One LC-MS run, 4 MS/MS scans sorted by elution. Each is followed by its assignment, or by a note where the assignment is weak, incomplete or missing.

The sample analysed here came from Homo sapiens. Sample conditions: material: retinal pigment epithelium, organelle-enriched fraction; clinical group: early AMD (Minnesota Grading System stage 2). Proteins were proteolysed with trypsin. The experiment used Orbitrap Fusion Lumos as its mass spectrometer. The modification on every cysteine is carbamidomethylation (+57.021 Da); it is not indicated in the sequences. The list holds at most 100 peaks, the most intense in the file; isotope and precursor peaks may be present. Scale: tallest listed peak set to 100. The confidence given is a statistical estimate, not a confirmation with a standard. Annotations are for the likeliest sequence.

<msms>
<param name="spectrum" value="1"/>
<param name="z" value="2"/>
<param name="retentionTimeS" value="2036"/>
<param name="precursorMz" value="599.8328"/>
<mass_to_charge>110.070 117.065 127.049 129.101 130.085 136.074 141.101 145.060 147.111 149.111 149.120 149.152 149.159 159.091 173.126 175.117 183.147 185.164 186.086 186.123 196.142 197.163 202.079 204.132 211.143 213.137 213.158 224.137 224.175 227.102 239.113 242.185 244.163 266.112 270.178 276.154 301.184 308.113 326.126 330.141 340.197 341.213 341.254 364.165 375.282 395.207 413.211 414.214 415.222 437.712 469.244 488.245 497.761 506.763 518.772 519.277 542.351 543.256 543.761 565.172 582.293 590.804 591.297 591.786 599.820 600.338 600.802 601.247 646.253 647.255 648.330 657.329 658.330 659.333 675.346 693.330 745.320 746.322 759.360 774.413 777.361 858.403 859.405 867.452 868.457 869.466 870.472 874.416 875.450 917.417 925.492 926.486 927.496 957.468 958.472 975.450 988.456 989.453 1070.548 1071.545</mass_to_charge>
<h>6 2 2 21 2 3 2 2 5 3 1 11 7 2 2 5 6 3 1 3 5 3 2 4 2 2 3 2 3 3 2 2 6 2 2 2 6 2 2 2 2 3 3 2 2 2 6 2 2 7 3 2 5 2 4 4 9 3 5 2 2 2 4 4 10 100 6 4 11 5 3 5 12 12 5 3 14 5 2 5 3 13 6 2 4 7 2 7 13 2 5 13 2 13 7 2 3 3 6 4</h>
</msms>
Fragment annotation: 147.11 is y1 +K; 204.13 is y2 +G; 364.17 is y3 +C; 646.25 is y7; 745.32 is y8 +V; 858.40 is y9 +I; 957.47 is y10 +V; 1070.55 is y11 +L; 242.19 is b2 +KL; 341.25 is b3 +V; 129.10 is y1-H2O; 130.09 is y1-NH3; 186.12 is y2-H2O; 224.18 is b2-H2O; 270.18 is int(IVG); 647.26 is y7 M+1; 746.32 is y8 M+1; 859.41 is y9 M+1; 958.47 is y10 M+1; 1071.55 is y11 M+1
Shortlist:
1. KLVIVGD[Dehydrated]GACGK (fairly high, 85%)
Modifications: dehydration on D7; Formula: C52H91N15O15S; Monoisotopic mass: 1197.6540 Da; Bonds covered: 8 of 11; Residues whose order the peaks leave open: G6-A9

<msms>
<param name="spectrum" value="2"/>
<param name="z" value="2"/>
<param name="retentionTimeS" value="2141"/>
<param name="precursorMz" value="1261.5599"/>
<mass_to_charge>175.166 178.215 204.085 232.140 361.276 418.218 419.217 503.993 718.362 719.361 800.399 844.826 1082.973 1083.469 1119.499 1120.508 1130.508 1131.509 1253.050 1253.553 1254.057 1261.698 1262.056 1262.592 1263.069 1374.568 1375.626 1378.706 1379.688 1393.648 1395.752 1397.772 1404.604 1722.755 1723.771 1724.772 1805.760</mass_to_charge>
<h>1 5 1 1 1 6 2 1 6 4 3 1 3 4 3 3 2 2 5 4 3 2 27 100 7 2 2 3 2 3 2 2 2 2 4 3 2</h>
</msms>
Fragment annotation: 232.14 is y2 +GR; 418.22 is y3 +W; 718.36 is y6 +GKD; 800.40 is b7; 1130.51 is b10 +SQD; 1253.05 is parent-NH3(2+); 719.36 is y6 M+1; 1131.51 is b10 M+1; 1253.55 is parent-NH3(2+) M+1; 1254.06 is parent-NH3(2+) M+2
Shortlist:
1. KTEPSAWSQDTGDANTN[Deamidated]GKDWGR (medium, 65%)

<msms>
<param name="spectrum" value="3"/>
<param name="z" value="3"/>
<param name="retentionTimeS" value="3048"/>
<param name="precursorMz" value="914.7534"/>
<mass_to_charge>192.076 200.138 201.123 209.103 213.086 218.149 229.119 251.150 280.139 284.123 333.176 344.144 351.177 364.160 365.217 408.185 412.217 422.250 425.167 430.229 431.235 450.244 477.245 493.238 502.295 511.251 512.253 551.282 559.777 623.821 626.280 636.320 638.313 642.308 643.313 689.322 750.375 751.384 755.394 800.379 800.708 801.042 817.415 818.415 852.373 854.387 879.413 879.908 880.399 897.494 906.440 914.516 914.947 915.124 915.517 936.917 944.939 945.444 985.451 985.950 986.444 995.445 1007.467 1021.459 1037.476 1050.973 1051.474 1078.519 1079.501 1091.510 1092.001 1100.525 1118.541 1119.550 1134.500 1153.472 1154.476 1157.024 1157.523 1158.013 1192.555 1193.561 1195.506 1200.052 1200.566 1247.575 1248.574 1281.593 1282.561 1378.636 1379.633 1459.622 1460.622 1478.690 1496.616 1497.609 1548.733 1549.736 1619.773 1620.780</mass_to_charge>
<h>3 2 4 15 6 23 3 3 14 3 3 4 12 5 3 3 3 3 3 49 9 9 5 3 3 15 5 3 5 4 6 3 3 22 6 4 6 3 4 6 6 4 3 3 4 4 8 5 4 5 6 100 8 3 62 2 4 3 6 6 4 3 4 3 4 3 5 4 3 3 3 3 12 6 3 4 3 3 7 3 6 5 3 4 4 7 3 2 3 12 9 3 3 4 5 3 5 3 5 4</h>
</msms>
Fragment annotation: 218.15 is y2 +AK; 333.18 is y3 +D; 430.23 is y4 +P; 642.31 is y6 +PD; 755.39 is y7 +I; 511.25 is y9(2+) +EH; 1118.54 is y10 +P; 559.78 is y10(2+); 623.82 is y11(2+) +K; 944.94 is y16(2+); 1200.05 is y21(2+); 800.38 is y21(3+); 229.12 is b2 +ID; 344.14 is b3 +D; 854.39 is b8; 1195.51 is b11 +PED; 1496.62 is b13 +WD; 1050.97 is b18(2+); 1157.02 is b20(2+) +PD; 200.14 is y2-H2O; 412.22 is y4-H2O; 1100.53 is y10-H2O; 852.37 is b15-H2O(2+); 201.12 is a2; 213.09 is int(DP); 251.15 is int(HI); 284.12 is int(PDA); 364.16 is int(PEH); 425.17 is int(PDPD); 477.25 is int(PEHI); 689.32 is int(PEHIPD); 431.24 is y4 M+1; 643.31 is y6 M+1; 800.71 is y21(3+) M+1; 801.04 is y21(3+) M+2; 945.44 is y16(2+) M+1; 1051.47 is b18(2+) M+1; 1119.55 is y10 M+1; 1157.52 is b20(2+) M+1; 1497.61 is b13 M+1
Shortlist:
1. IDDPTD[Dehydrated]SKPEDWDKPEHIPDPDAK (low, 60%)
2. IDDPTDS[Dehydrated]KPEDWDKPEHIPDPDAK (very low, 15%)
3. IDDPT[Dehydrated]DSKPEDWDKPEHIPDPDAK (very low, 10%)
The doubt is over which residue is modified.
From protein: Calreticulin (CALR, P27797); Protein's organism: Homo sapiens

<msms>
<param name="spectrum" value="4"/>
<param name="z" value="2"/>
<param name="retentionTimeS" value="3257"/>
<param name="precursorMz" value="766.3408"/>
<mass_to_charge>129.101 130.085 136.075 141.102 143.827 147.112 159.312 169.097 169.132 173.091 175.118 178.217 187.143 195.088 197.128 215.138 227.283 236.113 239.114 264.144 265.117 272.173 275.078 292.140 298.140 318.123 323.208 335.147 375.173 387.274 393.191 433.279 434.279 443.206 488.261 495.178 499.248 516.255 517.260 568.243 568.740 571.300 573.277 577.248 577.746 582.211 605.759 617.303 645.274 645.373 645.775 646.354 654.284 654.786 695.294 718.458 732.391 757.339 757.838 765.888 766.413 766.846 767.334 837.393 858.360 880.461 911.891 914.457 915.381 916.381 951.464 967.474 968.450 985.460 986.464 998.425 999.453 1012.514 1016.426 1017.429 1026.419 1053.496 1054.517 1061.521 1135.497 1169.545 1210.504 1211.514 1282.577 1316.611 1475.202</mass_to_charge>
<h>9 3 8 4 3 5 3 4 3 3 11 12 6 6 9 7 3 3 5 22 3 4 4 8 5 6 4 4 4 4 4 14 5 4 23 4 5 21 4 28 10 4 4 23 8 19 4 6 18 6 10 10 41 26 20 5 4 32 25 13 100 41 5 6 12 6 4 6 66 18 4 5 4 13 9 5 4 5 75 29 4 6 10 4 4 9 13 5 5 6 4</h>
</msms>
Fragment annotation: 175.12 is y1 +R; 335.15 is y2 +C; 495.18 is y3 +C; 582.21 is y4 +S; 695.29 is y5 +L; 858.36 is y6 +Y; 915.38 is y7 +G; 1016.43 is y8 +T; 577.25 is y9(2+) +H; 1210.50 is y10 +G; 605.76 is y10(2+); 654.28 is y11(2+) +P; 516.26 is b5; 617.30 is b6 +T; 837.39 is b8 +GY; 318.12 is y2-NH3; 998.43 is y8-H2O; 568.24 is y9-H2O(2+); 645.27 is y11-H2O(2+); 197.13 is a2; 488.26 is a5; 757.34 is parent-H2O(2+); 195.09 is int(GH); 239.11 is int(HT); 292.14 is int(PGH); 136.08 is imm. Y; 517.26 is b5 M+1; 568.74 is y9-H2O(2+) M+1; 577.75 is y9(2+) M+1; 645.78 is y11-H2O(2+) M+1; 654.79 is y11(2+) M+1; 757.84 is parent-H2O(2+) M+1; 916.38 is y7 M+1; 1017.43 is y8 M+1; 1211.51 is y10 M+1
Shortlist:
1. [Glu->pyro-Glu]-ELPGHTGYLSCCR (medium, 70%)